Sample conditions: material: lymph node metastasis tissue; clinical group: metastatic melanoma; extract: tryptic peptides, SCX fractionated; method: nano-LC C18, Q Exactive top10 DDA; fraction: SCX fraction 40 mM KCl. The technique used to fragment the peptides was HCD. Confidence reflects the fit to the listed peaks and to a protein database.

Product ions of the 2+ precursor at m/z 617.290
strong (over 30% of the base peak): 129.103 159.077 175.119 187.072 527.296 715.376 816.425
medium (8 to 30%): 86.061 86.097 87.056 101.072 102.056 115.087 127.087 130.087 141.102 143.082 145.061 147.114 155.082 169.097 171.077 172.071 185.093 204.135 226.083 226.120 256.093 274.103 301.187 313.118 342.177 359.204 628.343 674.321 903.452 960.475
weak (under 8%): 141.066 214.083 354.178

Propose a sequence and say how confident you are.
N[Deamidated]ASGSTSTPAPSR [confident]

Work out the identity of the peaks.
{"141.102": "internal-PA-CO", "145.061": "internal-SG", "159.077": "a2+", "169.097": "internal-PA", "175.119": "y1+", "185.093": "internal-PS", "187.072": "b2+", "256.093": "b3-H2O+", "274.103": "b3+", "313.118": "b4-H2O+", "342.177": "y3-NH3+", "359.204": "y3+", "527.296": "y5+", "628.343": "y6+", "715.376": "y7+", "816.425": "y8+", "903.452": "y9+", "960.475": "y10+"}

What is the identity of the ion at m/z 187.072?
The peak at m/z 187.072 comes from b2+, that is, the first 2 residues (NA), charge 1+.

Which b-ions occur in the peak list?
b2 and b3.